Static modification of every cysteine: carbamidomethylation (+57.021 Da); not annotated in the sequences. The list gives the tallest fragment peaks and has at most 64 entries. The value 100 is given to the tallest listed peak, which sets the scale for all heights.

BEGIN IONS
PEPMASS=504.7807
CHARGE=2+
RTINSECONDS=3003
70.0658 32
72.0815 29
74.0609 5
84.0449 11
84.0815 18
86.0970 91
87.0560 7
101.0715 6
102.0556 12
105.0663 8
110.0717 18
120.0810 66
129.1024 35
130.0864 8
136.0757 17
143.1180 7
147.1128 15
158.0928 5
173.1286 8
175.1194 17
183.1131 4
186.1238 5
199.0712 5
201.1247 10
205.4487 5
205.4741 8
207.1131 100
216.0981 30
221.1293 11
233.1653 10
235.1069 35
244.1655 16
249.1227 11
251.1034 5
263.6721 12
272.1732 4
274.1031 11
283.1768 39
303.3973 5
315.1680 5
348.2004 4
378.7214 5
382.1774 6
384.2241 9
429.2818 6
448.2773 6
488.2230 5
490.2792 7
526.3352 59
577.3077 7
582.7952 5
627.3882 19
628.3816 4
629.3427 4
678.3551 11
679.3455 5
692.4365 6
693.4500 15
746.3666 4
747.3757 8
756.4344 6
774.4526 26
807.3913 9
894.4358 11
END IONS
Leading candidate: SFFTPGKPK
Match confidence: 99%
Also possible: n/a
Molecular formula: C49H73N11O12
Mass error: +2.8 ppm
Backbone bonds with an ion: 6 of 8
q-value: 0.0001
Protein match: Sister chromatid cohesion protein PDS5 homolog B (PDS5B, Q9NTI5)
Neutral mass: 1007.547 Da
Peak identities: 207.1131 -> a2; 120.0810 -> Imm-F; 526.3352 -> y5; 283.1768 -> int. PGK; 129.1024 -> y1-H2O; 235.1069 -> b2; 70.0658 -> Imm-P; 774.4526 -> y7; 627.3882 -> y6; 84.0815 -> Imm-K-NH3; 244.1655 -> y2; 147.1128 -> y1; 263.6721 -> y5(2+); 221.1293 -> int. FT-CO; 249.1227 -> int. FT; 384.2241 -> int. TPGK; 130.0864 -> y1-NH3; 747.3757 -> b7-H2O; 382.1774 -> b3; 756.4344 -> y7-H2O; 429.2818 -> y4; 74.0609 -> Imm-T; 378.7214 -> y7-H2O(2+); 186.1238 -> int. GK

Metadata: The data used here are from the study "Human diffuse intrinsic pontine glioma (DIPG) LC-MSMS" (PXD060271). The biological source of the sample is Homo sapiens. Experimental condition: material: cells; extract: anti-Flag immunoprecipitation. Enzyme used for proteolysis: trypsin. Acquisition: HCD on Q Exactive HF.